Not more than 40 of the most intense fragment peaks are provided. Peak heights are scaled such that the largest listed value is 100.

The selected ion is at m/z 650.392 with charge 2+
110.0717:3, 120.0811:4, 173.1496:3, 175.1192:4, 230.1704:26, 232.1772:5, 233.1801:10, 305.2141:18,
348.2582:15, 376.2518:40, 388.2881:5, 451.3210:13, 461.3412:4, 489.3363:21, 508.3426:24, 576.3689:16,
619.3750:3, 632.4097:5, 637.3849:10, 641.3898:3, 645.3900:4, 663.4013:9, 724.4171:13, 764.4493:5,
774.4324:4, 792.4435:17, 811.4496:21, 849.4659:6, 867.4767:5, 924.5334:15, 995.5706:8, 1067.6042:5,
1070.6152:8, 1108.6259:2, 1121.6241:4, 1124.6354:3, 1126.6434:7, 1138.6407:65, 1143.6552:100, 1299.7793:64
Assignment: (tmtpro)-ALSSEGK(tmtpro) (prob. 90%)
Modifications: a TMTpro tag on the N-terminus and a TMTpro tag on K7 | Bonds covered: 6 of 6 | Neutral mass: 1298.769 Da | Order not fixed by the main ion series: none
Peaks accounted for: 451.3210 y(1) | 508.3426 y(2) | 637.3849 y(3) | 724.4171 y(4) | 811.4496 y(5) | 924.5334 y(6) | 376.2518 b(1) | 489.3363 b(2) | 576.3689 b(3) | 663.4013 b(4) | 792.4435 b(5) | 849.4659 b(6) | 619.3750 y(3)-H2O | 645.3900 b(4)-H2O | 774.4324 b(5)-H2O | 348.2582 a(1) | 461.3412 a(2) | 764.4493 a(5) | 641.3898 prec-H2O++ | 1299.7793 prec | 305.2141 cleaved tag

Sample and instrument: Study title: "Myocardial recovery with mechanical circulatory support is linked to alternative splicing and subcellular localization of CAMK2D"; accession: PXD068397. This one is from Homo sapiens. The digesting enzyme was trypsin. The data come from Q Exactive HF-X. The software merged each recognised isotope cluster into one peak at charge 1.